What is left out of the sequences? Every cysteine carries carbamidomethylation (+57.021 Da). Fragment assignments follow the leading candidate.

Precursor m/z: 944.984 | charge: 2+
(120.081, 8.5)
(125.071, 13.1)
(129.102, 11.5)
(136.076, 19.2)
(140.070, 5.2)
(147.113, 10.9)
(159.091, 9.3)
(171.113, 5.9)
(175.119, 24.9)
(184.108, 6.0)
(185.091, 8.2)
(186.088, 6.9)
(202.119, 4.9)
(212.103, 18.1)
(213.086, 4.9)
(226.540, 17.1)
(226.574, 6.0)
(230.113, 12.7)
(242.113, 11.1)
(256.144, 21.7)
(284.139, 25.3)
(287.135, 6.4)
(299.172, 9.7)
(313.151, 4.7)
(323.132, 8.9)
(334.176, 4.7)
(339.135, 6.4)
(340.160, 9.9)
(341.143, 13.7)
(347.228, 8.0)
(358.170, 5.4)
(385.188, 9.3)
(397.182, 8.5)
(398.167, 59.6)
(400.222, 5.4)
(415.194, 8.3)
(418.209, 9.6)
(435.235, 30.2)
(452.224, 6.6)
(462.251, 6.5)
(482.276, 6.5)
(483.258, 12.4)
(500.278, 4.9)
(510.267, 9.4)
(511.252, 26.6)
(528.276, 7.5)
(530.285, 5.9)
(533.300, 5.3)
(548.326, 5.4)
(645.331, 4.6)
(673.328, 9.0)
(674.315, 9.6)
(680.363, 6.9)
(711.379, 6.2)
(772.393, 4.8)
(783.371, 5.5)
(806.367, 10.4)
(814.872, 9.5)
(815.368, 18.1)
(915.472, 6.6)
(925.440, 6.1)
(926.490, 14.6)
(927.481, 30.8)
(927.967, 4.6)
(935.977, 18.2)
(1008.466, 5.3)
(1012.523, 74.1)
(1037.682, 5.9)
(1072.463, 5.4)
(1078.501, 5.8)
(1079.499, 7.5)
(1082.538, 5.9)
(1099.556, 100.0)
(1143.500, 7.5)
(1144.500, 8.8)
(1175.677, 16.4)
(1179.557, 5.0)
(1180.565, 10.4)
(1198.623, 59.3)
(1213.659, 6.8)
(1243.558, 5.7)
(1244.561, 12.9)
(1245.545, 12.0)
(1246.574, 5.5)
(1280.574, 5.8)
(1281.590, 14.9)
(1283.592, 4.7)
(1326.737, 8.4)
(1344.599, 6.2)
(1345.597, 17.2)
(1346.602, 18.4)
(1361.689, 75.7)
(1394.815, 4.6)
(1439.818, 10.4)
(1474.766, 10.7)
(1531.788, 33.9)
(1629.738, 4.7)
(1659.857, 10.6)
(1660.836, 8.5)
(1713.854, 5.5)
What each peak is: y1 (175.119), y3 (435.235), y5 (711.379), y7 (915.472), y8 (1012.523), y9 (1099.556), y10 (1198.623), y11 (1361.689), y12 (1474.766), y13 (1531.788), y14 (1659.857), b2 (230.113), b3 (358.170), b4 (415.194), b5 (528.276), y3-NH3 (418.209), y9-NH3 (1082.538), b2-H2O (212.103), b2-NH3 (213.086), b3-H2O (340.160), b3-NH3 (341.143), b4-H2O (397.182), b4-NH3 (398.167), b5-H2O (510.267), b5-NH3 (511.252), b6-H2O (673.328), b6-NH3 (674.315), b7-H2O (772.393), a2 (202.119), prec-H2O++ (935.977), GL internal (171.113), SP internal (185.091), QG internal (186.088), SPG internal (242.113), TQG internal (287.135), QGL internal (299.172), GLY internal (334.176), TQGL internal (400.222), imm F (120.081), imm Y (136.076)
Candidates:
- QTQGLYVSPGFYLPYR, probability 99%
Molecular formula: C90H129N21O24 | Backbone bonds with an ion: 11 of 15 | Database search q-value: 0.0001 | Protein match: Secreted protein (Ferpe_0523, H9UAW8) | Protein positions: 74-89 | Taxon: Fervidobacterium pennivorans | Precursor neutral mass: 1887.953 Da | Stretches of unproven order: Q1-T2, G10-F11, Y12-L13, P14-Y15

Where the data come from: Origin (species): Fervidobacterium pennivorans DSM 9078. Conditions of this sample: strain: DSM 9078; genome: CP003260. Digestion was done with trypsin. The mass spectrometer was Orbitrap Exploris 480.